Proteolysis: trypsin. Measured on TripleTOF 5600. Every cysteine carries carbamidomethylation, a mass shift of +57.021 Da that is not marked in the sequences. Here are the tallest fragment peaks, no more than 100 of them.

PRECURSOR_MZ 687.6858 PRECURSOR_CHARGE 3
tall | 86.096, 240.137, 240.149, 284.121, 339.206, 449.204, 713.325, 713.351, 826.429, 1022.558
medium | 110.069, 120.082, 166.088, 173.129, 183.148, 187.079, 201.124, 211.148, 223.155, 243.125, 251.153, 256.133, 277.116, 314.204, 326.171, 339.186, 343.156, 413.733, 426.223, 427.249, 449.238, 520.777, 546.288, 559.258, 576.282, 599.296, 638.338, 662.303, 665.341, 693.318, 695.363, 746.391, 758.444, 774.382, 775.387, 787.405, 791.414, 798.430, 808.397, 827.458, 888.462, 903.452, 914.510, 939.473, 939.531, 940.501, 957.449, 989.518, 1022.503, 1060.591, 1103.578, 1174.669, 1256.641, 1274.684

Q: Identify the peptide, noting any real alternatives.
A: HISFGGNLITFSPLQPGEF
Posterior probability: 99%

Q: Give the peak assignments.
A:
  86.096 imm L/I
  110.069 imm H
  120.082 imm F
  166.088 y1
  173.129 internal IS-CO
  201.124 internal IS
  223.155 a2
  243.125 b4(2+)
  251.153 b2
  277.116 y2-H2O
  339.206 internal PLQ
  449.204 y4
  449.238 internal ITFS
  520.777 b10(2+)
  559.258 y5-H2O
  599.296 b6
  713.325 b7
  787.405 y7
  798.430 a8
  808.397 b8-H2O
  826.429 b8
  939.473 b18-H2O(2+)
  1022.558 b10-H2O
  1256.641 b12-H2O

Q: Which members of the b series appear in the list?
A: b2, b4, b6, b7, b8 and b10.

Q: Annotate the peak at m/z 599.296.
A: At m/z 599.296: b6, corresponding to the first 6 residues (HISFGG), charge 1+.